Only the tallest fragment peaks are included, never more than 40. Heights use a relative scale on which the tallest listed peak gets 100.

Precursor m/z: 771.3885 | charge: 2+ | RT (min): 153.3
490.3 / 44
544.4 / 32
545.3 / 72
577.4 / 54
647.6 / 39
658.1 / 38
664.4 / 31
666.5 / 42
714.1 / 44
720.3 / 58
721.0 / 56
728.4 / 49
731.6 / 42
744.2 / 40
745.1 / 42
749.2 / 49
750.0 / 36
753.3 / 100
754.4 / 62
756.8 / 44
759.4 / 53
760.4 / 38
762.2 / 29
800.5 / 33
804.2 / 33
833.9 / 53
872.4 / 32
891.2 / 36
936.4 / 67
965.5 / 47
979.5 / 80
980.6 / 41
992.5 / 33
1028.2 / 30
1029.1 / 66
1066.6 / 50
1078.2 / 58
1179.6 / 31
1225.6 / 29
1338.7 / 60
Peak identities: 577.4 [y5+]; 664.4 [y6+]; 1066.6 [y9+]; 1179.6 [y10+]; 965.5 [b8+]; 1225.6 [b10+]; 1338.7 [b11+]; 762.2 [parent-H2O++]
Putative IDs:
  [Carbamyl]-STMIEC[Carbamidomethyl]ISFLLGK: 80%
  none of these: 20%
Precursor neutral mass: 1540.762 Da

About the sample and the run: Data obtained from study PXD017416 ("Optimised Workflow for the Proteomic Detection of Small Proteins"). Sample source (organism): Bacillus subtilis subsp. subtilis str. 168. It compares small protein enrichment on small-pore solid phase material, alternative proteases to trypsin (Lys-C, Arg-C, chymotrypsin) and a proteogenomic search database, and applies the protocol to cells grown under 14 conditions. Experimental condition: strain: 168 trp+; material: cells; extract: Lys-C digest; method: LTQ Orbitrap Elite, CID. The protein sample was treated with trypsin for digestion. Fragmentation method: CID. Fragment tolerance: 0.5 m/z.